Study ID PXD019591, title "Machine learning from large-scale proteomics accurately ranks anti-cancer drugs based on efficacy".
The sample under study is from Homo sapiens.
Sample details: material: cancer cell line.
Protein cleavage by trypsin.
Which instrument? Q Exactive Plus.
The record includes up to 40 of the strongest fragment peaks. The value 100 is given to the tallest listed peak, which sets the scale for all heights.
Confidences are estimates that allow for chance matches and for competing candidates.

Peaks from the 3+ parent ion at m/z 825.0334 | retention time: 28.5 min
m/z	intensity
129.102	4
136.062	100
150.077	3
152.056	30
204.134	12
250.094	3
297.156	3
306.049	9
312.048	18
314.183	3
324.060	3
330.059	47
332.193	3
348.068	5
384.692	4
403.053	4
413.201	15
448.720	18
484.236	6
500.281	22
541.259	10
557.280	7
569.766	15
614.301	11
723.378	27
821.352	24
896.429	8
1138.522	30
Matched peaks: 204.134: y2 | 332.193: y3 | 500.281: y5 | 821.352: y8 | 557.280: b7 | 614.301: b8 | 384.692: b10++ | 413.201: b11++ | 896.429: b12 | 448.720: b12++ | 484.236: b13++ | 541.259: b15++ | 1138.522: b16 | 569.766: b16++ | 129.102: y1-H2O | 314.183: y3-H2O | 723.378: y8-H3PO4 | 297.156: int(PAQ)
Hits:
  RSAGGGAGPGGAAGGGVGGGDEPGS[Phospho]PAQGK [good]
Calculated mass: 2472.0779 Da; Mass error: +0.2 ppm; Intensity explained: 50%; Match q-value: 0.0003; Protein's organism: Homo sapiens; Neutral mass: 2472.078 Da; Order not fixed by the main ion series: R1-A7, P9-G10, V17-E22, P23-S25, P26-A27, G29-K30